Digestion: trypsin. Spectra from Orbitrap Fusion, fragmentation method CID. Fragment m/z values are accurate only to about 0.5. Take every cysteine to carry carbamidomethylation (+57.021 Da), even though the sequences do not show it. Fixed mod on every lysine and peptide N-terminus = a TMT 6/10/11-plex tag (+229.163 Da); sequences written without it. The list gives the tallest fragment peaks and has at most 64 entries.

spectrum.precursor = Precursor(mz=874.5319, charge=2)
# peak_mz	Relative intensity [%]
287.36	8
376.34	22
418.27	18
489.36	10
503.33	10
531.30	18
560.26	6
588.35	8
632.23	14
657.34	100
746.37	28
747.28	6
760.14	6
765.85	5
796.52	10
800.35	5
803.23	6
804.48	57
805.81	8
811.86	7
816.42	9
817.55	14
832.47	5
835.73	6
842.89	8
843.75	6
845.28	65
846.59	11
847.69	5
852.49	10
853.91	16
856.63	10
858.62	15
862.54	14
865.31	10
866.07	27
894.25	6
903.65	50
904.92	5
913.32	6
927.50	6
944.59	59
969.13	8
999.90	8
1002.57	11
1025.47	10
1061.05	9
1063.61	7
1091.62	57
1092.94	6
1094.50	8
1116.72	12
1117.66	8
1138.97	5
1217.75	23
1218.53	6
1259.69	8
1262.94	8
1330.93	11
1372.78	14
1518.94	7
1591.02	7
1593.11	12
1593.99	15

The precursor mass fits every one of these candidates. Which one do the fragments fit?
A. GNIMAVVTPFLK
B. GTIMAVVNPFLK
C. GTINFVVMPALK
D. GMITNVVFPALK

Result: D, GMITNVVFPALK.

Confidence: 99%
Fragment ions: 657.34 -> y4, 845.28 -> b6, 944.59 -> b7, 1091.62 -> b8, 804.48 -> y5, 903.65 -> y6, 746.37 -> b5, 1217.75 -> y9, 376.34 -> y1, 531.30 -> b3, 418.27 -> b2, 632.23 -> b4, 1372.78 -> b11, 1116.72 -> y8, 1002.57 -> y7, 1330.93 -> y10, 489.36 -> y2, 503.33 -> a3, 865.31 -> prec-H2O²⁺, 1259.69 -> b10, 287.36 -> b1, 1117.66 -> y8 13C, 1063.61 -> a8, 927.50 -> b7-NH3, 747.28 -> b5 13C, 560.26 -> y3